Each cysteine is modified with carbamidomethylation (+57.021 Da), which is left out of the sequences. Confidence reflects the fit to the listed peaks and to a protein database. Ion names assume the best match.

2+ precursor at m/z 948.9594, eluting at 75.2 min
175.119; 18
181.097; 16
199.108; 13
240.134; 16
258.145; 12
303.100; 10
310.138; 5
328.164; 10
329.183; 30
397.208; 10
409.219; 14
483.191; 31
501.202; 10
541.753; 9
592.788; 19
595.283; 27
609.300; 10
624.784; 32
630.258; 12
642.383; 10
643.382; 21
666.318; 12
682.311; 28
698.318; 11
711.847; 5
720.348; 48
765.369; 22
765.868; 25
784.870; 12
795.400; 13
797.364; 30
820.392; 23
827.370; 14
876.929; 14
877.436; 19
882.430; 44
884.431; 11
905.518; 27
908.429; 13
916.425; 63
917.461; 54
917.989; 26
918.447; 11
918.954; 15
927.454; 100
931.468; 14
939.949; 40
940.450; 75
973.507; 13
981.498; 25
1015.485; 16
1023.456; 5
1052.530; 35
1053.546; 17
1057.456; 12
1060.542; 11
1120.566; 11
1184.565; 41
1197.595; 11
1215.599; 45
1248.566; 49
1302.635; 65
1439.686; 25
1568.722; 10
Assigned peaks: 175.12 y1 | 409.22 y3 | 609.30 y5 | 795.40 y7 | 882.43 y8 | 981.50 y9 | 1052.53 y10 | 1215.60 y11 | 1302.64 y12 | 1439.69 y13 | 720.35 y13^2 | 1568.72 y14 | 784.87 y14^2 | 820.39 y15^2 | 876.93 y16^2 | 258.15 b2 | 329.18 b3 | 595.28 b5 | 682.31 b6 | 1015.49 b9 | 1197.60 y11-H2O | 240.13 b2-H2O | 827.37 b7-H2O | 939.95 parent-H2O^2 | 940.45 parent-NH3^2 | 877.44 y16^2 isotope
Best hit: [Carbamyl]-TLAEHSYAVSSVAEAYR (secure)
Elemental formula: C82H125N23O29
Precursor mass error: +1.5 ppm
Matched intensity: 46%
Cleavages seen: 13 of 16
Protein match: Zinc finger and BTB domain-containing protein 38 (ZBTB38, Q8NAP3)
Protein positions: 217-233
Species: Homo sapiens
Measured neutral mass: 1895.904 Da

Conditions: The sample was prepared from Homo sapiens. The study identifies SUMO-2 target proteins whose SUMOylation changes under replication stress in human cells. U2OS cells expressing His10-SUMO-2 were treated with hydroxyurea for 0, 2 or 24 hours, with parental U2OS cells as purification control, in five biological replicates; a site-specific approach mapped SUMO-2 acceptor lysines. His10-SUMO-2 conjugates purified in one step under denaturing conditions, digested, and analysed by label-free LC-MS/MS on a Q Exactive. Experimental condition: strain: U2OS; treatment: hydroxyurea; time: 24 h; extract: His10-SUMO-2 conjugate purification (denaturing). Enzyme: trypsin. Fragmentation by HCD.